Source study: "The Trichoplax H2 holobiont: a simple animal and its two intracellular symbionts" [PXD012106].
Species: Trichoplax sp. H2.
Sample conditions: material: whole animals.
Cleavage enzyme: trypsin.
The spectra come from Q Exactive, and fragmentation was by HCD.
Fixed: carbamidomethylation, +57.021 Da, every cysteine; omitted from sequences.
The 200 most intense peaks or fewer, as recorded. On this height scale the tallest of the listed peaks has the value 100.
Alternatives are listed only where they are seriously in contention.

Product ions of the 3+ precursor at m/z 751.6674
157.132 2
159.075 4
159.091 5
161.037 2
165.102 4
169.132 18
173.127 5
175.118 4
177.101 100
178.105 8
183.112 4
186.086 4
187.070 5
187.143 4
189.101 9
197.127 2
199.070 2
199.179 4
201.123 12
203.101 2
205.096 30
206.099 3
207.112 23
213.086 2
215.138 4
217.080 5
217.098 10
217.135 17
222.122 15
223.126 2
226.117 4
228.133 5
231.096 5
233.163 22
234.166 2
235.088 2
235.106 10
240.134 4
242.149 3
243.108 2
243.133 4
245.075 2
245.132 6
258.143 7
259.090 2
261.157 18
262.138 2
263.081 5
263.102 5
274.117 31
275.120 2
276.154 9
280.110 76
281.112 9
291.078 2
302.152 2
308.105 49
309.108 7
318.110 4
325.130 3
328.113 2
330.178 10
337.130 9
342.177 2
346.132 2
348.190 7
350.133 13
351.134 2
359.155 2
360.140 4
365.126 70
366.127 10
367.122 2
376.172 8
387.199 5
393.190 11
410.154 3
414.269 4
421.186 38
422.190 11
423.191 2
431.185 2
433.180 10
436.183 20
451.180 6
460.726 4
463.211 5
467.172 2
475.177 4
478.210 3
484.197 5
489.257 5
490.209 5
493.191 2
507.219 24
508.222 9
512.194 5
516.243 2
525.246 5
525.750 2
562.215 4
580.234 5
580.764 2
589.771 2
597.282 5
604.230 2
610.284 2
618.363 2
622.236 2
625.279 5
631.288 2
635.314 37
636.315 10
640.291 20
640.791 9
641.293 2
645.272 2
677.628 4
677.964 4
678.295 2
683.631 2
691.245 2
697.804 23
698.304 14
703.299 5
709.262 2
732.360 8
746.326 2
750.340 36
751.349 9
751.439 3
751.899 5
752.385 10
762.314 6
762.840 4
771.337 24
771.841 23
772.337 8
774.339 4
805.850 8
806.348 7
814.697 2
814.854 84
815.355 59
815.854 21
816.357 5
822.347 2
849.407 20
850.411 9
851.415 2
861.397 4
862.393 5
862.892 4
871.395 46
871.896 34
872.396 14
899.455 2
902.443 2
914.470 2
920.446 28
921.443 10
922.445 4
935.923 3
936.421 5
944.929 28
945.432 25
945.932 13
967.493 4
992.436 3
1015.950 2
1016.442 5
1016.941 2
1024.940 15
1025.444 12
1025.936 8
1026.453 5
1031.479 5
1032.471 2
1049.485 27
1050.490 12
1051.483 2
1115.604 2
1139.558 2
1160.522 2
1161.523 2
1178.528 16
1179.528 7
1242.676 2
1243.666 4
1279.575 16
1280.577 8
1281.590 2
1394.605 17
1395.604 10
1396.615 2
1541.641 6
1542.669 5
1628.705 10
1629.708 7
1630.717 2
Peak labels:
  276.154 y2 +EK
  436.183 y3 +C
  507.219 y4 +A
  635.314 y5 +K
  849.407 y7 +VD
  920.446 y8 +A
  460.726 y8(2+)
  1049.485 y9 +E
  525.246 y9(2+)
  1178.528 y10 +E
  589.771 y10(2+)
  1279.575 y11 +T
  640.291 y11(2+)
  1394.605 y12 +D
  697.804 y12(2+)
  771.337 y13(2+) +F
  1628.705 y14 +S
  814.854 y14(2+)
  871.395 y15(2+) +L
  944.929 y16(2+) +F
  1024.940 y17(2+) +C
  683.631 y17(3+)
  205.096 b2 +GF
  365.126 b3 +C
  512.194 b4 +F
  625.279 b5 +L
  258.143 y2-H2O
  1031.479 y9-H2O
  516.243 y9-H2O(2+)
  1160.522 y10-H2O
  580.764 y10-H2O(2+)
  631.288 y11-H2O(2+)
  805.850 y14-H2O(2+)
  862.393 y15-H2O(2+)
  935.923 y16-H2O(2+)
  936.421 y16-NH3(2+)
  177.101 a2
  337.130 a3
  484.197 a4
  597.282 a5
  173.127 internal-LS-CO
  183.112 internal-LS-H2O
  199.070 internal-DT-H2O
  201.123 internal-LS
  203.101 internal-TE-CO
  207.112 internal-SF-CO
  213.086 internal-TE-H2O
  217.080 internal-DT
  231.096 internal-TE
  233.163 internal-FL-CO
  235.106 internal-SF
  259.090 internal-EE
  261.157 internal-FL
  263.102 internal-FD
  280.110 internal-FC-CO
  308.105 internal-FC
  330.178 internal-FLS-H2O
  348.190 internal-FLS
  350.133 internal-SFD
  360.140 internal-TEE
  421.186 internal-CFL
  451.180 internal-SFDT
  493.191 internal-FDTE
  508.222 internal-CFLS
  178.105 a2 iso1
  206.099 b2 iso1
  234.166 internal-FL-CO iso1
  281.112 internal-FC-CO iso1
  309.108 internal-FC iso1
  351.134 internal-SFD iso1
  366.127 b3 iso1
  422.190 internal-CFL iso1
  423.191 internal-CFL iso2
  525.750 y9(2+) iso1
  636.315 y5 iso1
  640.791 y11(2+) iso1
  641.293 y11(2+) iso2
  698.304 y12(2+) iso1
  771.841 y13(2+) iso1
  772.337 y13(2+) iso2
  806.348 y14-H2O(2+) iso1
  815.355 y14(2+) iso1
  815.854 y14(2+) iso2
  816.357 y14(2+) iso3
  850.411 y7 iso1
  851.415 y7 iso2
  862.892 y15-H2O(2+) iso1
  871.896 y15(2+) iso1
  872.396 y15(2+) iso2
  921.443 y8 iso1
  922.445 y8 iso2
  945.432 y16(2+) iso1
  945.932 y16(2+) iso2
  1025.444 y17(2+) iso1
  1050.490 y9 iso1
  1161.523 y10-H2O iso1
  1179.528 y10 iso1
  1280.577 y11 iso1
  1281.590 y11 iso2
  1395.604 y12 iso1
  1396.615 y12 iso2
  1629.708 y14 iso1
  1630.717 y14 iso2
Proposed peptides:
  GFCFLSFDTEEAVDKACEK | 99%
Mods: only the fixed ones; Mass error: +1.7 ppm; Share of listed intensity explained: 76%; Bonds covered: 15 of 18; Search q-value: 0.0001; Source protein: RRM domain-containing protein (TRIADDRAFT_63876, B3RVS7); Order taken from the database: G1-F2, V13-D14, E18-K19